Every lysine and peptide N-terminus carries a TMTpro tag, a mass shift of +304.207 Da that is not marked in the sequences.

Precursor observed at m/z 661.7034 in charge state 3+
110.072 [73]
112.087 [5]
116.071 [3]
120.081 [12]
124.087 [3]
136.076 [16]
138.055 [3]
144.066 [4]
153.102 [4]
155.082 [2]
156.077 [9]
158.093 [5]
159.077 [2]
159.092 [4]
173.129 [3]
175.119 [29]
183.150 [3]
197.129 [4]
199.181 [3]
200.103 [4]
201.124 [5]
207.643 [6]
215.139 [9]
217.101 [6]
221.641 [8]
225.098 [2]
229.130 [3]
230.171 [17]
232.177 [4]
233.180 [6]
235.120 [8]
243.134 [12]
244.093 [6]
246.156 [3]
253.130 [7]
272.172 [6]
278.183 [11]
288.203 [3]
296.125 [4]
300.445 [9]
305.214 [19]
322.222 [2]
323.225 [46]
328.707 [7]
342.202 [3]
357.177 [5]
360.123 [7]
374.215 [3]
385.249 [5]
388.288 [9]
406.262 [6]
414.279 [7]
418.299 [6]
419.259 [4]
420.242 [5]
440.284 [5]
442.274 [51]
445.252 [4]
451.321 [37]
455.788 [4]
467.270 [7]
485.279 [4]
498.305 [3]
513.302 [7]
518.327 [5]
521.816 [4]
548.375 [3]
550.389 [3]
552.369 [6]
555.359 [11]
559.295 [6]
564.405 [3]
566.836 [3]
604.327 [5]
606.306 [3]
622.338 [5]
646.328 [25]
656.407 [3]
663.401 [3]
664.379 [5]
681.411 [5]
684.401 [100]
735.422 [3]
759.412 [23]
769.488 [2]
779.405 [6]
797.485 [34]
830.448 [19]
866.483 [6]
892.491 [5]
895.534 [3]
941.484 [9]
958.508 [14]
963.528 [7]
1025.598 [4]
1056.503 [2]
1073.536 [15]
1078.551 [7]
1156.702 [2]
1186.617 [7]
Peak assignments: 110.072 (immonium H); 112.087 (immonium R-NH3); 158.093 (y1-NH3); 173.129 (internal LS-CO); 175.119 (y1); 200.103 (internal QA); 201.124 (internal LS); 215.139 (internal IE-CO); 221.641 (b1(2+)); 229.130 (y2-NH3); 243.134 (internal IE); 244.093 (internal DQ); 246.156 (y2); 278.183 (b2(2+)); 305.214 (cleaved tag); 342.202 (internal ILD); 357.177 (internal LDQ); 374.215 (y3); 414.279 (a1); 442.274 (b1); 445.252 (y4); 455.788 (b5(2+)); 513.302 (b6(2+)); 555.359 (b2); 559.295 (y5); 646.328 (y6); 656.407 (a3); 684.401 (b3); 759.412 (y7); 769.488 (a4); 797.485 (b4); 830.448 (y8); 941.484 (y9-NH3); 958.508 (y9); 1025.598 (b6); 1056.503 (y10-NH3); 1073.536 (y10); 1186.617 (y11)
Peptide: HIEILDQALSNAQAR
Posterior probability: 0.99
Alternative assignments: none close
PTMs: only the fixed ones; Elemental formula: C79[13C]7H144N24[15N]2O27; Monoisotopic mass: 1982.0870 Da; Matched intensity: 59%; Cleavages seen: 14 of 14; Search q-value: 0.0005; Source protein: Angiomotin-like protein 1 (AMOTL1, Q8IY63); Protein's organism: Homo sapiens; Measured neutral mass: 1982.088 Da

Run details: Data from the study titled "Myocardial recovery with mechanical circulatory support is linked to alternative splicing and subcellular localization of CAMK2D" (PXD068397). The sample is from Homo sapiens. The digestion used trypsin. Spectrometer: Q Exactive HF-X. These are deconvoluted peaks, so an ion of higher charge, the precursor included, can appear at its 1+ m/z.